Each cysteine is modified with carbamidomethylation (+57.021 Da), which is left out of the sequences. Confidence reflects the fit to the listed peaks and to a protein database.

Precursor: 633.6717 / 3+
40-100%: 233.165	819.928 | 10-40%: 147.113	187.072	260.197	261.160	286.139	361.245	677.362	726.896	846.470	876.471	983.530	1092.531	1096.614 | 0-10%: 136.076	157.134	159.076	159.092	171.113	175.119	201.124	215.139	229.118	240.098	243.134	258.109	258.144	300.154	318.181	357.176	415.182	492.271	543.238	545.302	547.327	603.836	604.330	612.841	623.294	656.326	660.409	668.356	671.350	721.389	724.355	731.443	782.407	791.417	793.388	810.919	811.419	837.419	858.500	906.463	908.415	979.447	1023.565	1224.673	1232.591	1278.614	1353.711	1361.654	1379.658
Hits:
1) FLGEVEQIHDALWTLK (0.99)
Modifications: none; Theoretical neutral mass: 1897.9938 Da; Mass error: -0.3 ppm; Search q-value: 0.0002; Observed mass: 1897.993 Da; Order not fixed by the main ion series: none
Assigned peaks: 147.113 y1; 260.197 y2; 361.245 y3; 547.327 y4; 660.409 y5; 731.443 y6; 846.470 y7; 983.530 y8; 492.271 y8 2+; 1096.614 y9; 1224.673 y10; 612.841 y10 2+; 1353.711 y11; 677.362 y11 2+; 726.896 y12 2+; 791.417 y13 2+; 819.928 y14 2+; 876.471 y15 2+; 261.160 b2; 318.181 b3; 603.836 y10-H2O 2+; 604.330 y10-NH3 2+; 668.356 y11-H2O 2+; 782.407 y13-H2O 2+; 810.919 y14-H2O 2+; 233.165 a2; 159.076 int(GE-CO); 171.113 int(LG); 187.072 int(GE); 201.124 int(EV-CO); 215.139 int(TL); 229.118 int(EV); 240.098 int(EQ-H2O); 258.109 int(EQ); 286.139 int(GEV); 300.154 int(LGE); 357.176 int(VEQ); 415.182 int(GEVE); 159.092 Imm-W; 811.419 y14-H2O 2+ M+1

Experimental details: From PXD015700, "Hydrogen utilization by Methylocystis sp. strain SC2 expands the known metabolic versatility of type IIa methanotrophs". Origin (species): Methylocystis hydrogenophila. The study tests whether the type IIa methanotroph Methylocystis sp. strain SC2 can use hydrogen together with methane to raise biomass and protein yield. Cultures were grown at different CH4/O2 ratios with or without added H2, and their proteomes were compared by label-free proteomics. Recorded for this sample: strain: SC2; material: cells. Cleaved with trypsin. The instrument in this experiment was Q Exactive.